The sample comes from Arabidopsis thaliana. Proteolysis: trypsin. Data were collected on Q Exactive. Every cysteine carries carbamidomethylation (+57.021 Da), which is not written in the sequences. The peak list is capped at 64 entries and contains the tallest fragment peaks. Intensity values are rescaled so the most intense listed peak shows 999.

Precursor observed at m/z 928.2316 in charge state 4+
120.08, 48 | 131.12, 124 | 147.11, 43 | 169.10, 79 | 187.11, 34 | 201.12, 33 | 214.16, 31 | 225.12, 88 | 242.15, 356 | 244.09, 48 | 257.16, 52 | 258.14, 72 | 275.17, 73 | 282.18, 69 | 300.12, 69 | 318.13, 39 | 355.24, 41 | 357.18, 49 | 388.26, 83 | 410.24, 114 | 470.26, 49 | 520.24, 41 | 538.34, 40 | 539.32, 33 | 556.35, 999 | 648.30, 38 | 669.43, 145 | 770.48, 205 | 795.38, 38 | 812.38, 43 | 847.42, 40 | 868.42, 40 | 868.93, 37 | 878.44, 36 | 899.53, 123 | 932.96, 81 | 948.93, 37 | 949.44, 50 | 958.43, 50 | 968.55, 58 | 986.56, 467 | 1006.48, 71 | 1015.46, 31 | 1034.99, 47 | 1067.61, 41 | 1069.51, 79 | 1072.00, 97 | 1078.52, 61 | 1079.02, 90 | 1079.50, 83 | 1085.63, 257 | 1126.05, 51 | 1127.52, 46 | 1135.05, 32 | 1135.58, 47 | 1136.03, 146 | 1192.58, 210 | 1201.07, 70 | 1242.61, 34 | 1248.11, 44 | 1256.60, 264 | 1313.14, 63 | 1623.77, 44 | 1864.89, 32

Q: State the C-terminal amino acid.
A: Lysine [K].

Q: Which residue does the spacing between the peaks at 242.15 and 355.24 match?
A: The interval measures 113.09 and matches leucine or isoleucine (L/I), residue mass 113.08.

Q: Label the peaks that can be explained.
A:
y_1+ +K: 147.11
y_2+ +Q: 275.17
y_3+ +L: 388.26
y_5+ +PA: 556.35
y_6+ +I: 669.43
y_7+ +T: 770.48
y_8+ +E: 899.53
y_9+ +S: 986.56
y_10+ +V: 1085.63
b_2+ +LQ: 242.15
b_3+ +L: 355.24
b_4+ +D: 470.26
b_7+ +YVD: 847.42
b_14++: 868.42
b_15+ +E: 1864.89
b_15++: 932.96
b_16++ +F: 1006.48
b_17++ +G: 1034.99
b_18++ +S: 1078.52
b_19++ +L: 1135.05
b_20++ +D: 1192.58
b_20+++: 795.38
b_21++ +Q: 1256.60
b_22++ +I: 1313.14
y_2-H2O+: 257.16
y_2-NH3+: 258.14
y_5-NH3+: 539.32
y_9-H2O+: 968.55
y_10-H2O+: 1067.61
b_2-NH3+: 225.12
b_18-H2O++: 1069.51
b_19-H2O++: 1126.05
b_21-NH3++: 1248.11
a_2+: 214.16
internal-PA: 169.10
internal-VS: 187.11
internal-SL: 201.12
internal-DQ: 244.09
internal-IPA: 282.18
internal-SET-H2O: 300.12
internal-SET: 318.13
internal-QLD: 357.18
internal-PALQ: 410.24
internal-QLDY: 520.24
imm. F: 120.08
b_18++ isotope: 1079.02

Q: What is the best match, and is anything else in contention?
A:
1) LQLDYVDILHCHDIEFGSLDQIVSETIPALQK, probability 0.99

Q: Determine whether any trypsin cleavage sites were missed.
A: No missed sites.

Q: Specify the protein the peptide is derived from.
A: L-galactose dehydrogenase (LGALDH, O81884), residues 113 to 144 (other genes whose proteins hold it: 1).

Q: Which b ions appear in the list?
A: b2, b3, b4, b7, b14, b15, b16, b17, b18, b19, b20, b21 and b22.

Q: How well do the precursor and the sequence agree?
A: theoretical_mz=928.2250; error=+7.1 ppm.